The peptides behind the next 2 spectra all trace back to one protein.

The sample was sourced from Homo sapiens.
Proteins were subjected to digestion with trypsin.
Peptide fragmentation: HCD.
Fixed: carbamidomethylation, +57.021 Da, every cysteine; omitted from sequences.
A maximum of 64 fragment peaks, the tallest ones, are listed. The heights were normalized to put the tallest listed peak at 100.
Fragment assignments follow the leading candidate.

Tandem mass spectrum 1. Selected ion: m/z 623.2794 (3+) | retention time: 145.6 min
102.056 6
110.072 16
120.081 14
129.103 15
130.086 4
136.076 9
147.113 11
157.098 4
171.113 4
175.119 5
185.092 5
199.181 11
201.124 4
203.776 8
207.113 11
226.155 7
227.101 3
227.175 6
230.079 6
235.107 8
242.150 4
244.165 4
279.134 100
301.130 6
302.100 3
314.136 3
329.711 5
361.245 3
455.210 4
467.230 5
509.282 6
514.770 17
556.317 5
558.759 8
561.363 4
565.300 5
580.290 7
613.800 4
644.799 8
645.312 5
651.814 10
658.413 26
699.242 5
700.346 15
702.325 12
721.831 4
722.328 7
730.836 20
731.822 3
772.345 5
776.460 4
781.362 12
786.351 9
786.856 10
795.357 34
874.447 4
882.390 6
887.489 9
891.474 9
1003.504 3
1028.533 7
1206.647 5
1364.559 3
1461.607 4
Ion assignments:
* 279.134 = y2
* 226.155 = b2
* 891.474 = b8
* 1028.533 = b9
* 514.770 = b9²⁺
* 580.290 = b10²⁺
* 702.325 = b12²⁺
* 730.836 = b13²⁺
* 795.357 = b14²⁺
* 207.113 = b4-NH3²⁺
* 874.447 = b8-NH3
* 721.831 = b13-H2O²⁺
* 722.328 = b13-NH3²⁺
* 786.351 = b14-H2O²⁺
* 201.124 = int. SL
* 227.101 = int. EP
* 302.100 = int. EDG
* 102.056 = imm. E
* 110.072 = imm. H
* 120.081 = imm. F
* 136.076 = imm. Y
* 786.856 = b14-H2O²⁺ iso1
Candidate sequences:
1. KPFGNSLFHMEDGEPY, probability 90%

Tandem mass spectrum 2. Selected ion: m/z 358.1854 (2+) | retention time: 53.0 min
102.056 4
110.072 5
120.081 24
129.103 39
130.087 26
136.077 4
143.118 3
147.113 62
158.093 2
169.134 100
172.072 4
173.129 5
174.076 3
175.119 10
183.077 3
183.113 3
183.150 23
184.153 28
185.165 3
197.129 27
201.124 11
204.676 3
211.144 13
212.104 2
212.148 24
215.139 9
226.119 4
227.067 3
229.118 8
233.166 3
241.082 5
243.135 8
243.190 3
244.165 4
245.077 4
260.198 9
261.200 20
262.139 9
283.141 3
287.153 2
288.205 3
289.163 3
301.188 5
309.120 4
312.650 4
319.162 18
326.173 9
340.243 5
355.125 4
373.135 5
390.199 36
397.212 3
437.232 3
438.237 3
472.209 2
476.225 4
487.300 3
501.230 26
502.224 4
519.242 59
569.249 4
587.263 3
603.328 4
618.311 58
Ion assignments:
* 147.113 = y1
* 262.139 = y2
* 319.162 = y3
* 390.199 = y4
* 519.242 = y5
* 618.311 = y6
* 197.129 = b2
* 326.173 = b3
* 397.212 = b4
* 129.103 = y1-H2O
* 130.087 = y1-NH3
* 501.230 = y5-H2O
* 169.134 = a2
* 201.124 = int. VE-CO
* 229.118 = int. VE
* 373.135 = int. EAGD
* 102.056 = imm. E
Candidate sequences:
1. PVEAGDK, probability 99%

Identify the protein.
LIM domain-binding protein 3 (LDB3, O75112).

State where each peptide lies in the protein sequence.
KPFGNSLFHMEDGEPY (641-656), PVEAGDK (675-681).

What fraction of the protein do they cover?
Of 727 residues, they cover 23 (3%).